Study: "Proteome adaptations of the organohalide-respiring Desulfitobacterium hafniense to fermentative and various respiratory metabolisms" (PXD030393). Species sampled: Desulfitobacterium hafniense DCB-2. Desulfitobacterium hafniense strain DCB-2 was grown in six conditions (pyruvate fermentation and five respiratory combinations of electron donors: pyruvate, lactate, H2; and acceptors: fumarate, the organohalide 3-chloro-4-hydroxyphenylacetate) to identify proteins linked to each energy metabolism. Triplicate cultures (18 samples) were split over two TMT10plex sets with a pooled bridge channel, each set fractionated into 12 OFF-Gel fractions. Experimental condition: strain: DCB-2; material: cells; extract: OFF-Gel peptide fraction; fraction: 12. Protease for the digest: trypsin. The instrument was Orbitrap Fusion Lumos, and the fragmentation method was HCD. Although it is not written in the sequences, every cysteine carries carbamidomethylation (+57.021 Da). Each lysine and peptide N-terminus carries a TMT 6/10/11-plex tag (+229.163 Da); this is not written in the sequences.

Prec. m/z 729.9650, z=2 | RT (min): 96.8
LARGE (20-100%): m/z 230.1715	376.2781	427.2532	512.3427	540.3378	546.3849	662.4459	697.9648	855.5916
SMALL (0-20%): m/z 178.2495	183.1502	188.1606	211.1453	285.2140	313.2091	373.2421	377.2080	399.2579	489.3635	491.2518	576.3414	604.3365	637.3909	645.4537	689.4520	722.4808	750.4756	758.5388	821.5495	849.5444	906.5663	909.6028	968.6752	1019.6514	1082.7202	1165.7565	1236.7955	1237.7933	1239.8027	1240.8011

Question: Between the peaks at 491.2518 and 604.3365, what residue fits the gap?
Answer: A residue mass of 113.0841, that of leucine or isoleucine (L/I), matches the observed gap of 113.0847.

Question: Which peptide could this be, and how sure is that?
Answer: M[Oxidation]NLPLVGLK
Assignment confidence: 99%

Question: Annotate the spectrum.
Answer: 230.1715 [cleaved tag], 376.2781 [y1], 377.2080 [b1], 427.2532 [b2-CH4SO], 489.3635 [y2], 491.2518 [b2], 540.3378 [b3-CH4SO], 546.3849 [y3], 576.3414 [a3], 604.3365 [b3], 637.3909 [b4-CH4SO], 645.4537 [y4], 697.9648 [prec-CH4SO 2+], 750.4756 [b5-CH4SO], 758.5388 [y5], 849.5444 [b6-CH4SO], 855.5916 [y6], 906.5663 [b7-CH4SO], 968.6752 [y7], 1019.6514 [b8-CH4SO], 1082.7202 [y8]

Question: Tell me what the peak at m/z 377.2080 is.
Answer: The ion b1 accounts for m/z 377.2080: the first residue (M), charge 1+.